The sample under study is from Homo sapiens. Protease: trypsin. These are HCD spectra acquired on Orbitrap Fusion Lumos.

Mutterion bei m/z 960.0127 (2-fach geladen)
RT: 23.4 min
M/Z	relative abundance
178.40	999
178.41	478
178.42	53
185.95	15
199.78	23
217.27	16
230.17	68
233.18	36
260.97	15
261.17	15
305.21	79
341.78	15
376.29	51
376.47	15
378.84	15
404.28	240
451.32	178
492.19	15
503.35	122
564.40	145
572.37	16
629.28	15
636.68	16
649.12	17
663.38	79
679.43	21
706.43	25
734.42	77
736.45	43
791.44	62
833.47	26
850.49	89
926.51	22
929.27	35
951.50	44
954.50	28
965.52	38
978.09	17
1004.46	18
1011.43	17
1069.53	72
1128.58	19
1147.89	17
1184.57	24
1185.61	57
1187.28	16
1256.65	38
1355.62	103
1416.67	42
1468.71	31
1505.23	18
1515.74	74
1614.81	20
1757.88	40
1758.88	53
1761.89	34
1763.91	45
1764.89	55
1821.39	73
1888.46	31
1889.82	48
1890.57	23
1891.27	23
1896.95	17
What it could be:
#1 (tmtpro)-VVC(cam)AGYDNGDIK(tmtpro) - 99%
Monoisotopic mass: 1918.0115 Da | Mass error: -0.4 ppm | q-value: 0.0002 | Protein's organism: Homo sapiens | Neutral mass: 1918.011 Da | Residues whose order the peaks leave open: none
Explained peaks: 305.21 is cleaved tag | 376.29 is a1 | 404.28 is b1 | 451.32 is y1 | 503.35 is b2 | 564.40 is y2 | 663.38 is b3 | 679.43 is y3 | 706.43 is a4 | 734.42 is b4 | 736.45 is y4 | 791.44 is b5 | 833.47 is y5-NH3 | 850.49 is y5 | 926.51 is a6 | 951.50 is precursor-NH3++ | 954.50 is b6 | 965.52 is y6 | 1069.53 is b7 | 1128.58 is y7 | 1185.61 is y8 | 1256.65 is y9 | 1355.62 is b10 | 1416.67 is y10 | 1468.71 is b11 | 1515.74 is y11